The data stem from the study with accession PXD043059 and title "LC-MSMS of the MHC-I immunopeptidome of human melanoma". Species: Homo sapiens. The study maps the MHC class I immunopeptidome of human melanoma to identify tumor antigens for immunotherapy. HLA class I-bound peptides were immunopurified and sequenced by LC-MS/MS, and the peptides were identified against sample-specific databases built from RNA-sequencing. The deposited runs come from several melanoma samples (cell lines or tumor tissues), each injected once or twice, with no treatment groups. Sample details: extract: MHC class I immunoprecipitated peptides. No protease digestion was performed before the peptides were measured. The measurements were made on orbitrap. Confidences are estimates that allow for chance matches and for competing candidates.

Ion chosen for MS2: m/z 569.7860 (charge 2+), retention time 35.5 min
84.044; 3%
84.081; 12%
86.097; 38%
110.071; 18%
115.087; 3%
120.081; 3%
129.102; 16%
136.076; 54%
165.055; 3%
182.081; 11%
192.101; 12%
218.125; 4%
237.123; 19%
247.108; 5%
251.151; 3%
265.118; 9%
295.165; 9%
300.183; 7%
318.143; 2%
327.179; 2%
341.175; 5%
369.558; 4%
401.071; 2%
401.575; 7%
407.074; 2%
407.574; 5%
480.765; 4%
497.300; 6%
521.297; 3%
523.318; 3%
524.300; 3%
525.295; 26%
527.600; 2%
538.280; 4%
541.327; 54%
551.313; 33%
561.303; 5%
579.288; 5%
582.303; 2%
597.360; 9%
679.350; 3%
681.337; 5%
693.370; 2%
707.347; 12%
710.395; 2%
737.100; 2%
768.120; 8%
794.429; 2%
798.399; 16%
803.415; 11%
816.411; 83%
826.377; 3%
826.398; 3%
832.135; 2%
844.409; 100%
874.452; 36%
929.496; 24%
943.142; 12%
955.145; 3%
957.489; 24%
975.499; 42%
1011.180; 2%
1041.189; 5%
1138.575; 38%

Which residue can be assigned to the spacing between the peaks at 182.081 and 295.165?
A residue mass of 113.084, that of leucine or isoleucine (L/I), matches the observed gap of 113.084.

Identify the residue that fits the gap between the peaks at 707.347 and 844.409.
Observed 137.062, residue mass 137.059, matched to histidine (H).

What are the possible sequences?
#1 YTASRQHLY | confident, 99%

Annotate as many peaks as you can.
182.081  y(1)
295.165  y(2)
803.415  y(6)
874.452  y(7)
975.499  y(8)
265.118  b(2)
579.288  b(5)
707.347  b(6)
844.409  b(7)
957.489  b(8)
247.108  b(2)-H2O
318.143  b(3)-H2O
826.398  b(7)-H2O
237.123  a(2)
679.350  a(6)
816.411  a(7)
929.496  a(8)
251.151  int HL
84.044  imm(Q-NH3)
86.097  imm(L/I)
110.071  imm(H)
136.076  imm(Y)

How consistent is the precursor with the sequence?
The mass error is +0.6 ppm, as the calculated m/z is 569.7856.

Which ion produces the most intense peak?
The peak at m/z 844.409 is assigned to b(7), which represents the first 7 residues (YTASRQH), charge 1+.